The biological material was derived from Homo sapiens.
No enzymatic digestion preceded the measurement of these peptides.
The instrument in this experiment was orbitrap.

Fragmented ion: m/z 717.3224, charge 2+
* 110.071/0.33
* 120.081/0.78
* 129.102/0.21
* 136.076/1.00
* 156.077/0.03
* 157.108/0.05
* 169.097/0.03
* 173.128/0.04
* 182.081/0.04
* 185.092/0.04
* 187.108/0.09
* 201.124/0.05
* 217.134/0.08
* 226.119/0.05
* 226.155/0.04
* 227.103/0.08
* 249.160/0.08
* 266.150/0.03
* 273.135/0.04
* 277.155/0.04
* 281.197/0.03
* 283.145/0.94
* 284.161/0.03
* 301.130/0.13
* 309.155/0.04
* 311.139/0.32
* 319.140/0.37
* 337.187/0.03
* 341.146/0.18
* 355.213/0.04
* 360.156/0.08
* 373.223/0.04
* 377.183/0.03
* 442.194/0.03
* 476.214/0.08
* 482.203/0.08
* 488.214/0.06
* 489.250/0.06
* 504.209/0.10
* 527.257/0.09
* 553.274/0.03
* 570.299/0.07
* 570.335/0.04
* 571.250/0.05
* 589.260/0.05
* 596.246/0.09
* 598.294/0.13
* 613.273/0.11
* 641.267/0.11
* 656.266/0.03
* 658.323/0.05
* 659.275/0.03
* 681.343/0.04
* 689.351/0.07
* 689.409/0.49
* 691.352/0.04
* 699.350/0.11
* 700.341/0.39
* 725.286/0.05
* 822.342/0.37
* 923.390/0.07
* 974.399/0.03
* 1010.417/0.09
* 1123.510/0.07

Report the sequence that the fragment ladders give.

From precursor m/z 717.3224 and charge 2+, the neutral mass comes to 1432.630 Da.

y series | from C-terminus | start H2O + H+ (19.018):
y1 182.081: +163.063 = Y
y2 319.140: +137.059 = H
y3 482.203: +163.063 = Y
y4 596.246: +114.043 = N
y5 725.286: +129.040 = E
y6 822.342: +97.056 = P
y7 923.390: +101.048 = T
y8 1010.417: +87.027 = S
y9 1123.510: +113.093 = L/I
Last y ion to whole peptide (MH+): 310.13 = tentatively F + Y, order unknown

Together the steps give [310.13 Da]LSTPENYHY, with each open stretch written as its mass. Each L may be isoleucine.

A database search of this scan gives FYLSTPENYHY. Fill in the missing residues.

310.13 Da is FY, whose residues add up to 310.132.
Its calculated mass is 1432.630 Da, and the precursor gives 1432.630.

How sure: 99%
Matched peaks: 110.071 Imm-H, 120.081 Imm-F, 136.076 Imm-Y, 173.128 int(LS-CO), 182.081 y1, 201.124 int(LS), 227.103 int(PE), 249.160 int(YL-CO), 277.155 int(YL), 283.145 a2, 301.130 y2-H2O, 311.139 b2, 319.140 y2, 341.146 int(PEN), 442.194 int(TPEN), 482.203 y3, 504.209 int(PENY), 596.246 y4, 641.267 int(PENYH), 725.286 y5, 822.342 y6, 923.390 y7, 1010.417 y8, 1123.510 y9